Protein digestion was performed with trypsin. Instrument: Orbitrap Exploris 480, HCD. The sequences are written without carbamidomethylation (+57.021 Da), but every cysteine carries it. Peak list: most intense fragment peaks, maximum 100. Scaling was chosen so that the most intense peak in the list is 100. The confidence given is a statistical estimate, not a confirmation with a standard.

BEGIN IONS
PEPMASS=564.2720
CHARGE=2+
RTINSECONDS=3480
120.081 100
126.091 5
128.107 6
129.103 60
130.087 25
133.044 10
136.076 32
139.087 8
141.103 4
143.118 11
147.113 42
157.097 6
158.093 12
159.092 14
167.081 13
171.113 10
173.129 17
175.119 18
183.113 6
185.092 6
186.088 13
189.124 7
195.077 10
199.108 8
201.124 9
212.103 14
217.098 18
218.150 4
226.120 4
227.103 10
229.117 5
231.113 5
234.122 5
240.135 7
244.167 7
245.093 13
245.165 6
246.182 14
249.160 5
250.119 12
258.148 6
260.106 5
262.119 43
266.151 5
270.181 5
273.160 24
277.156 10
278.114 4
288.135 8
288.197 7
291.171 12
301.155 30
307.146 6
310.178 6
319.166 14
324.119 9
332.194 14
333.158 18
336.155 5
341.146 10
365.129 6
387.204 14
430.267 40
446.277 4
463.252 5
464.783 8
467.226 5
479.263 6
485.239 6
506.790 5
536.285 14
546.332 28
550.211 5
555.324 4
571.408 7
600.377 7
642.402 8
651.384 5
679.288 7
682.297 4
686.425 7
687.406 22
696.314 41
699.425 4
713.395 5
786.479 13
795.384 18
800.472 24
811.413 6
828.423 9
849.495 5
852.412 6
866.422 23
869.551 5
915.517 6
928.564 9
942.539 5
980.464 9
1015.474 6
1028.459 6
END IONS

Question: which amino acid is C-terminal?
Lysine (K)

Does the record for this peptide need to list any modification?
The answer is no.

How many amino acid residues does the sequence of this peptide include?
The peptide has 10 residues.

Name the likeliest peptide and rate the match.
FNAVCGFGQK (near certain, 99%)

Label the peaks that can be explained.
m/z 120.081: imm(F)
m/z 129.103: y1-H2O
m/z 262.119: b2
m/z 147.113: y1
m/z 696.314: y6
m/z 130.087: y1-NH3
m/z 866.422: y8
m/z 795.384: y7
m/z 333.158: b3
m/z 536.285: y5
m/z 332.194: y3
m/z 245.093: b2-NH3
m/z 133.044: imm(C(cam))
m/z 980.464: y9
m/z 679.288: y6-NH3
m/z 258.148: y2-NH3
m/z 479.263: y4
m/z 365.129: internal CGF
m/z 234.122: a2

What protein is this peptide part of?
TSP C-terminal domain-containing protein (A0A8R2R0G2), residues 602 to 611.

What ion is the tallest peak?
The ion observed at m/z 120.081 is imm(F). It represents the immonium ion of phenylalanine.

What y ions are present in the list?
y1, y3, y4, y5, y6, y7, y8 and y9.

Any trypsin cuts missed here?
Count: 0.